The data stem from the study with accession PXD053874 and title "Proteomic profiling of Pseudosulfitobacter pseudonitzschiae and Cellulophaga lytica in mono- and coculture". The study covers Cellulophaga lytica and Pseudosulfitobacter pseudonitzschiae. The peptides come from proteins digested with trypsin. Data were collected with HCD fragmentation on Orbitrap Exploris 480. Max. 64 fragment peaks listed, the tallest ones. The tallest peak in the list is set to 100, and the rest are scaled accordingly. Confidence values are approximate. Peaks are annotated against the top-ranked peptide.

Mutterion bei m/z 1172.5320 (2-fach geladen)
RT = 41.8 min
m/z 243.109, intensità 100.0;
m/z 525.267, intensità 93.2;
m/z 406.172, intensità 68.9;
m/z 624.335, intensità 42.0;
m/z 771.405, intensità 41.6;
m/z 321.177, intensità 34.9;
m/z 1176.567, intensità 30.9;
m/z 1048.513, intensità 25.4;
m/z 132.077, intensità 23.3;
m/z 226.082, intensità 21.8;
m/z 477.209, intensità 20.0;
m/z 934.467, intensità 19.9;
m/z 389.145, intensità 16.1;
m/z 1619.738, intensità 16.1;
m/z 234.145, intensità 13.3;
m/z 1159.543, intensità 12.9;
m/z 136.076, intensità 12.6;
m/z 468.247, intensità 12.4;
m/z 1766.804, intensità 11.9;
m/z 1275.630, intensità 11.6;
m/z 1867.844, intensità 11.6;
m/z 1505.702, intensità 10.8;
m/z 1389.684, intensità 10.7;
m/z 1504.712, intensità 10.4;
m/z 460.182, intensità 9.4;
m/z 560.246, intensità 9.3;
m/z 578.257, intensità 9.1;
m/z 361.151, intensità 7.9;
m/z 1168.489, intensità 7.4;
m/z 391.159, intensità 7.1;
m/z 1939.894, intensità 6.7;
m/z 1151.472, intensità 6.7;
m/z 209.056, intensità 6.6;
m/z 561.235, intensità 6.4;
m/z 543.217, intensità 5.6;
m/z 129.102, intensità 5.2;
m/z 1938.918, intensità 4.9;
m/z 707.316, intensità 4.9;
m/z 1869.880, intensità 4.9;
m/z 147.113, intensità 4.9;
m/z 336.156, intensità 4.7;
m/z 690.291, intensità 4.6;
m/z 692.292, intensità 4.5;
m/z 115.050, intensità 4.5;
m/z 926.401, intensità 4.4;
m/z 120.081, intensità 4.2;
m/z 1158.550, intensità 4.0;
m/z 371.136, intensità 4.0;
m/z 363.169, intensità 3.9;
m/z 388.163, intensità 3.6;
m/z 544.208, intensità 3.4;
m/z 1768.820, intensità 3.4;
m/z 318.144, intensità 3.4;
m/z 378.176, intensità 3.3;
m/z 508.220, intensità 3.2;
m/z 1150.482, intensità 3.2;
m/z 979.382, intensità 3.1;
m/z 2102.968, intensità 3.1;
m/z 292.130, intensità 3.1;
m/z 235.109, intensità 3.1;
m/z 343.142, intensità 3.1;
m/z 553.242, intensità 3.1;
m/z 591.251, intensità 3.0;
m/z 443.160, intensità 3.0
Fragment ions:
147.113	y1 +K
234.145	y2 +S
321.177	y3 +S
468.247	y4 +F
525.267	y5 +G
624.335	y6 +V
771.405	y7 +F
934.467	y8 +Y
1048.513	y9 +N
1176.567	y10 +Q
1275.630	y11 +V
1389.684	y12 +N
1504.712	y13 +D
1619.738	y14 +D
1766.804	y15 +F
1867.844	y16 +T
243.109	b2 +NQ
406.172	b3 +Y
477.209	b4 +A
578.257	b5 +T
1168.489	b10
129.102	y1-H2O
1158.550	y10-H2O
1159.543	y10-NH3
226.082	b2-NH3
388.163	b3-H2O
389.145	b3-NH3
460.182	b4-NH3
560.246	b5-H2O
561.235	b5-NH3
707.316	b6-H2O
1150.482	b10-H2O
1151.472	b10-NH3
378.176	a3
235.109	internal YA
292.130	internal QY
318.144	internal YAT-H2O
336.156	internal YAT
363.169	internal QYA
553.242	internal QNYF
120.081	imm. F
136.076	imm. Y
1505.702	y13 13C
Peptide call: NQYATFDDNVQNYFVGFSSK 0.99
Precursor error: +2.2 ppm; Explained intensity: 87%; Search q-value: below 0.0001; Observed mass: 2343.049 Da